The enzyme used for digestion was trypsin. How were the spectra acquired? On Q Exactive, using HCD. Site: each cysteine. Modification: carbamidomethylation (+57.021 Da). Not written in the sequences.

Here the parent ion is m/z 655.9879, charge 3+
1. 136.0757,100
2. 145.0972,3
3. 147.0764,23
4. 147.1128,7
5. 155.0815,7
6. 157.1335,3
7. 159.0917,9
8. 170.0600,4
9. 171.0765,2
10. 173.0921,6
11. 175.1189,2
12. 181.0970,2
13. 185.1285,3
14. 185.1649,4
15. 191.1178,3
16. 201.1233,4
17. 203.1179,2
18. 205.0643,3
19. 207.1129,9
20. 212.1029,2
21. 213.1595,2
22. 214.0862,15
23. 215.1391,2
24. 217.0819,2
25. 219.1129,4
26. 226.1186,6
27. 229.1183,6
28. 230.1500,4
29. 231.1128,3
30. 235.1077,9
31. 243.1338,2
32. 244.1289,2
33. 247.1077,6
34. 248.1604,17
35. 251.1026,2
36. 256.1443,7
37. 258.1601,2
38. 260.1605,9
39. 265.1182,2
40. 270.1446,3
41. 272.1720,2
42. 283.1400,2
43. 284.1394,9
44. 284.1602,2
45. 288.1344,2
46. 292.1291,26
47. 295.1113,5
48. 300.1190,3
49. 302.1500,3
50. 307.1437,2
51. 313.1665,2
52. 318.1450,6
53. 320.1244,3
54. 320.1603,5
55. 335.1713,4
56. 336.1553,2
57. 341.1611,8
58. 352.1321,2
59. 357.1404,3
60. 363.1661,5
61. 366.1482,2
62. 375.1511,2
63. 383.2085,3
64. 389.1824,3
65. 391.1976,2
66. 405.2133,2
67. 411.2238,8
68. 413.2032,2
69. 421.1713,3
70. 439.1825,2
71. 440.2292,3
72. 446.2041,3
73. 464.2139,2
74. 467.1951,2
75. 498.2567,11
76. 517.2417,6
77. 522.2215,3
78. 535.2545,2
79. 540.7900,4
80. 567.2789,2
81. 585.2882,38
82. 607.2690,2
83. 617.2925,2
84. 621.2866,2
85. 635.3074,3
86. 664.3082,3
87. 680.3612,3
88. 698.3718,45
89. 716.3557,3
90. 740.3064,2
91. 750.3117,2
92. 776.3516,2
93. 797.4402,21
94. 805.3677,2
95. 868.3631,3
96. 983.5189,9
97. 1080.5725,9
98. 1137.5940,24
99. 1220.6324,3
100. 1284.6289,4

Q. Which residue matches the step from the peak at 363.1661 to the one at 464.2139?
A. That is a gap of 101.0478, so it matches threonine (T) (residue mass 101.0477).

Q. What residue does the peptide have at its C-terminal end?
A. K, that is, lysine.

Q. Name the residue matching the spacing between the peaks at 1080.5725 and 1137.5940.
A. Measured gap 57.0215 versus residue mass 57.0215: a match to glycine (G).

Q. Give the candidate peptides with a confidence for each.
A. GAYATAFM(+15.99)GPWVISSYTK (prob. 99%)

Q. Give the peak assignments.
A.
- 147.1128: y1 +K
- 248.1604: y2 +T
- 411.2238: y3 +Y
- 498.2567: y4 +S
- 585.2882: y5 +S
- 698.3718: y6 +I
- 797.4402: y7 +V
- 983.5189: y8 +W
- 1080.5725: y9 +P
- 540.7900: y9++
- 1137.5940: y10 +G
- 1284.6289: y11 +M(+15.99)
- 716.3557: y12++ +F
- 292.1291: b3 +GAY
- 363.1661: b4 +A
- 464.2139: b5 +T
- 535.2545: b6 +A
- 230.1500: y2-H2O
- 567.2789: y5-H2O
- 284.1394: y5-H2O++
- 680.3612: y6-H2O
- 1220.6324: y11-CH4SO
- 446.2041: b5-H2O
- 517.2417: b6-H2O
- 664.3082: b7-H2O
- 868.3631: b9-H2O
- 335.1713: a4
- 145.0972: int(AT-CO)
- 155.0815: int(GP)
- 173.0921: int(AT)
- 185.1649: int(VI-CO)
- 191.1178: int(AF-CO)
- 201.1233: int(IS)
- 205.0643: int(M(+15.99)G)
- 207.1129: int(AY-CO)
- 213.1595: int(VI)
- 219.1129: int(AF)
- 226.1186: int(ATA-H2O)
- 235.1077: int(AY)
- 244.1289: int(ATA)
- 247.1077: int(YT-H2O)
- 251.1026: int(SY)
- 265.1182: int(YT)
- 295.1113: int(FM(+15.99))
- 302.1500: int(TAF-H2O)
- 318.1450: int(YAT-H2O)
- 320.1603: int(TAF)
- 336.1553: int(YAT)
- 341.1611: int(GPW)
- 352.1321: int(FM(+15.99)G)
- 366.1482: int(AFM(+15.99))
- 383.2085: int(PWV)
- 391.1976: int(ATAF)
- 439.1825: int(SSYT)
- 440.2292: int(GPWV)
- 467.1951: int(TAFM(+15.99))
- 136.0757: Imm-Y
- 159.0917: Imm-W

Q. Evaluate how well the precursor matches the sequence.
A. Computed m/z 655.9854, giving +3.9 ppm error.

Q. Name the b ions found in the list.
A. b3, b4, b5 and b6.